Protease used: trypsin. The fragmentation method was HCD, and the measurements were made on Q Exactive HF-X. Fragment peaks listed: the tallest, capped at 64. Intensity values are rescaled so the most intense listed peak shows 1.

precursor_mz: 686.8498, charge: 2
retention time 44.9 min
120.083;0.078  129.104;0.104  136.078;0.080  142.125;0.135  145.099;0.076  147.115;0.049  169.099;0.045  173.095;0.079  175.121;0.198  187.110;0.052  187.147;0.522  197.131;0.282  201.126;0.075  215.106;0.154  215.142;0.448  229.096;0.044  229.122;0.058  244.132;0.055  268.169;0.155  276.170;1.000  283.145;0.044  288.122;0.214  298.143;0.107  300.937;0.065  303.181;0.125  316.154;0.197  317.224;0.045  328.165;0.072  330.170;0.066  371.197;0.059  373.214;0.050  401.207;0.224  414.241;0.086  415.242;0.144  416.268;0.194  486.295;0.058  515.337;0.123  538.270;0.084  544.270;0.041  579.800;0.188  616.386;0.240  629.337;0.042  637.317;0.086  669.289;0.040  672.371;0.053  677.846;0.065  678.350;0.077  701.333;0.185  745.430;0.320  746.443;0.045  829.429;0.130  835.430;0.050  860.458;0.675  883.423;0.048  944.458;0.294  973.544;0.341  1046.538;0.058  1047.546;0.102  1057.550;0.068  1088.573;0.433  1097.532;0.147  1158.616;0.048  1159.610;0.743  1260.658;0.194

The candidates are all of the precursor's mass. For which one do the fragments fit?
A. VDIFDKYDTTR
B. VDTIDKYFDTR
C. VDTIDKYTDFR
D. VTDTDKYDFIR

Which one? B, VDTIDKYFDTR.

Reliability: 99%
Fragment assignments: {"120.08": "imm(F)", "136.08": "imm(Y)", "175.12": "y1", "187.11": "a2", "215.11": "b2", "276.17": "y2", "298.14": "b3-H2O", "316.15": "b3", "330.17": "internal DTI", "538.27": "y4", "544.27": "b5", "579.80": "y9++", "637.32": "y10++", "672.37": "b6", "677.85": "parent-H2O++", "678.35": "parent-H2O++ iso1", "701.33": "y5", "829.43": "y6", "835.43": "b7", "944.46": "y7", "1057.55": "y8", "1097.53": "b9"}
Further peaks fit a co-eluting peptide: ITADLDETVIQR (2+, m/z 687.38): b2 215.14, y2 303.18, b4 401.21, y3 416.27, y4 515.34, y5 616.39, y6 745.43, y7 860.46, y8 973.54, y9 1088.57, y10 1159.61, y11 1260.66